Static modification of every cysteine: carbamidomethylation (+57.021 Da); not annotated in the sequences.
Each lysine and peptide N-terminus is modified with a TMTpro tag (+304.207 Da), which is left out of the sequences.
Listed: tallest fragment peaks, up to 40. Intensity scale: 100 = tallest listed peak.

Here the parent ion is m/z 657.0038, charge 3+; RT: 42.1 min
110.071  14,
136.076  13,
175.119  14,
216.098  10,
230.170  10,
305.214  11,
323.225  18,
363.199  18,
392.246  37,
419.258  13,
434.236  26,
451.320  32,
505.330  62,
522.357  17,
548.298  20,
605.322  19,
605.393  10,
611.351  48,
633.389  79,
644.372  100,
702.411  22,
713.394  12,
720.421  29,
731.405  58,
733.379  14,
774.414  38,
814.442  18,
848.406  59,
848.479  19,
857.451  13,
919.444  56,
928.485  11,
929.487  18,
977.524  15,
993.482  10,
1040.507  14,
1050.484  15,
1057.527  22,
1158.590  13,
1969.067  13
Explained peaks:
175.119 → y1
216.098 → int QS
305.214 → intact tag
363.199 → y3
392.246 → b1
434.236 → y4
505.330 → b2
605.393 → a3
633.389 → b3
644.372 → y6
702.411 → b4-H2O
713.394 → y7-H2O
720.421 → b4
731.405 → y7
814.442 → y8-CH4SO
848.479 → b5
928.485 → y9-CH4SO
977.524 → b6
1057.527 → y10-CH4SO
Best hit: SLQSQENM[Oxidation]SPLASTR
ID confidence: 99%
PTMs: oxidation on M8
Elemental formula: C74[13C]7H138N22[15N]2O30S
Calculated mass: 1967.9907 Da
Precursor mass error: -0.6 ppm
Bond coverage: 11 of 14
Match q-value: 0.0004
From protein: Endonuclease domain containing 1 (Endod1, D3ZIP8)

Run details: Taxonomy: Rattus norvegicus. Sample conditions: material: hippocampus; time: young adult (8 weeks old at start); tmt mix: ethanol gavage and water gavage rats; fraction: 20. Protease used: trypsin. MS/MS acquired on Q Exactive HF.